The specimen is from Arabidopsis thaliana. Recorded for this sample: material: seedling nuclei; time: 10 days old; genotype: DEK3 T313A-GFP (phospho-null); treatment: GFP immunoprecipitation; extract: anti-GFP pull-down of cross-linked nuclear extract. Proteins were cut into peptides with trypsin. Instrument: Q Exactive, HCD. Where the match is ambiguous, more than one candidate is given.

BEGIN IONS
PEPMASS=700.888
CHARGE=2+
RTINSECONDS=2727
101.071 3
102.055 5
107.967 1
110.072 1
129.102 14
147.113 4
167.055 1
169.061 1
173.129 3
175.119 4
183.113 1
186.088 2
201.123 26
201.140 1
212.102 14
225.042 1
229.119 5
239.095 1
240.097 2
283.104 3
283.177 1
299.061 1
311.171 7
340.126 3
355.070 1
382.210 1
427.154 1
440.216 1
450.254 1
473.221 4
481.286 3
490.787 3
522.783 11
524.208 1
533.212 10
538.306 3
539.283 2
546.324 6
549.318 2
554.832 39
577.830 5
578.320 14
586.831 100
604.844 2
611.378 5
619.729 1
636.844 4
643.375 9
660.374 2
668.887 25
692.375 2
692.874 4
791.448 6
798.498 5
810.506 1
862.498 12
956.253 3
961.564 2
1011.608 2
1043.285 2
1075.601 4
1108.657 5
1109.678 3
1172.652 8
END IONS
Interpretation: DIPNVANKVM[+15.9949]RK
Confidence in the match: confident
Alternatives: nothing close
Molecular formula: C59H105N19O18S
Theoretical neutral mass: 1399.7606 Da
Matched intensity: 76%
Bonds covered: 9 of 11
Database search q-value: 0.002
Order taken from the database: N7-K8, M10-R11
Fragment ions:
129.10	y1-H2O
147.11	y1
186.09	internal AN
201.12	a2
212.10	internal PN
229.12	b2
311.17	internal PNV
382.21	internal PNVA
440.22	b4
450.25	y3
481.29	y8 2+
538.31	y9 2+
539.28	b5
549.32	y4
554.83	y10-CH4SO 2+
578.32	y10-NH3 2+
586.83	y10 2+
611.38	y11-CH4SO 2+
643.38	y11 2+
668.89	parent-CH4SO 2+
692.38	parent-NH3 2+
791.45	y6
798.50	y7-CH4SO
862.50	y7
961.56	y8
1011.61	y9-CH4SO
1075.60	y9
1108.66	y10-CH4SO
1172.65	y10